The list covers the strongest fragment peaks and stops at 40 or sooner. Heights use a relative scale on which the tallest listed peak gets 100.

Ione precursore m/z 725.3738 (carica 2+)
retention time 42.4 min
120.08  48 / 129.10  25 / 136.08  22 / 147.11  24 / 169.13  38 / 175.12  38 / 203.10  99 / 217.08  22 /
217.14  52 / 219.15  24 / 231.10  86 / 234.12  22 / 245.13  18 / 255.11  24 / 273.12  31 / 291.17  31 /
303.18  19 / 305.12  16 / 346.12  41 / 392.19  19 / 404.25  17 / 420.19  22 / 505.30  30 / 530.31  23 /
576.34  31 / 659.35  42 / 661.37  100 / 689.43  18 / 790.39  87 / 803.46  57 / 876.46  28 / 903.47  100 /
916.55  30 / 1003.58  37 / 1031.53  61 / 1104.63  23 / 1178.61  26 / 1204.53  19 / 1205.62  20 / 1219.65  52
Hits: {"TEDTSINLATLSGK": 0.99}
Modifications: none | Calculated mass: 1448.7359 Da | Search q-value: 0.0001 | Protein match: Uncharacterized protein (PSYICH_LOCUS8387, A0A9P0D1C8) | Position in protein: 269-282 | Measured neutral mass: 1448.733 Da
Interpreted peaks:
147.11  y1+
291.17  y3+
404.25  y4+
505.30  y5+
576.34  y6+
689.43  y7+
803.46  y8+
916.55  y9+
1003.58  y10+
1104.63  y11+
1219.65  y12+
231.10  b2+
346.12  b3+
129.10  y1-H2O+
203.10  a2+
Likely co-fragmented peptide: GTNFQLMENIQR (2+, m/z 725.86): y1+ 175.12, b3+ 273.12, y2+ 303.18, b4+ 420.19, y4+ 530.31, y5+ 659.35, y6+ 790.39, y7+ 903.47, y8+ 1031.53, y9+ 1178.61

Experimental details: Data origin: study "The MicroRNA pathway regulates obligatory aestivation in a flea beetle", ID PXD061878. Sample from Psylliodes chrysocephalus. Conditions of this sample: material: whole body, adult females (pool of 4). Proteins were cut into peptides with trypsin. Instrument used: Q Exactive. Fragmentation used: HCD.